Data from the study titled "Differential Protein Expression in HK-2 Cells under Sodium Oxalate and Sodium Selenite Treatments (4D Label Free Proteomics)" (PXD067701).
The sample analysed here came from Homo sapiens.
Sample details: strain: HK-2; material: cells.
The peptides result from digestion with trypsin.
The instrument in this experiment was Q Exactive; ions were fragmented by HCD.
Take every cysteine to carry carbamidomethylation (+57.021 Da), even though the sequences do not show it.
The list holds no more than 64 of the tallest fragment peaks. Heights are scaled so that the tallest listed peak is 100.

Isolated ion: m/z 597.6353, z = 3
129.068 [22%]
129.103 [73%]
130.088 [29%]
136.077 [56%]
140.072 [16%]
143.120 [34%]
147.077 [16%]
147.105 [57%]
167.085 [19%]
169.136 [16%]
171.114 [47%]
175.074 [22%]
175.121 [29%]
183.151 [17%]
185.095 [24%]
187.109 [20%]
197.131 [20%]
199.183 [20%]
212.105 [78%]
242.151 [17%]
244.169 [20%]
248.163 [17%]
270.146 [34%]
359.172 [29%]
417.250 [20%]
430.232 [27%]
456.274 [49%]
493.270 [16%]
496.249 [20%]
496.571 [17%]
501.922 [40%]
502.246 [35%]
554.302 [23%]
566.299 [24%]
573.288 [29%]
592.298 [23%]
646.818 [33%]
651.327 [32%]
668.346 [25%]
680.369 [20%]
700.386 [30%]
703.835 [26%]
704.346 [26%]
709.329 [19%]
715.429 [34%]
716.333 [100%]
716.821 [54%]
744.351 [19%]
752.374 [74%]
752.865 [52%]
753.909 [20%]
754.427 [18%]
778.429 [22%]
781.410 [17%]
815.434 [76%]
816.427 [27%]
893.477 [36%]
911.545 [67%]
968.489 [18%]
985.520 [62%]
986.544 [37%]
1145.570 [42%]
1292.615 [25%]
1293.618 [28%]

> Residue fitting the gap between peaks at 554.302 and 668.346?
For a gap of 114.044, the match is asparagine (N), with residue mass 114.043.

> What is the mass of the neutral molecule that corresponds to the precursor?
It comes to 1789.884 Da, via (m/z − 1.00728) × 3.

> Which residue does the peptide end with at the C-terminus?
R (arginine).

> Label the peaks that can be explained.
175.121: y1
417.250: y3
554.302: y4
668.346: y5
815.434: y6
985.520: y8
493.270: y8²⁺
1145.570: y9
573.288: y9²⁺
1292.615: y10
646.818: y10²⁺
703.835: y11²⁺
752.374: y12²⁺
175.074: b2
744.351: b13²⁺
651.327: y5-NH3
968.489: y8-NH3
270.146: b3-H2O
147.077: a2
359.172: int PNF
1293.618: y10 iso1

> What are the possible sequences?
SSLPNFCGIFNHLER
Chance of being right: 99%

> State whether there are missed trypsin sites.
Zero.

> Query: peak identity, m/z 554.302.
m/z 554.302 is identified as y4, representing the last 4 residues (HLER), charge 1+.

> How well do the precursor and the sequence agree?
Calculated m/z 597.6263 implies an error of +15.1 ppm.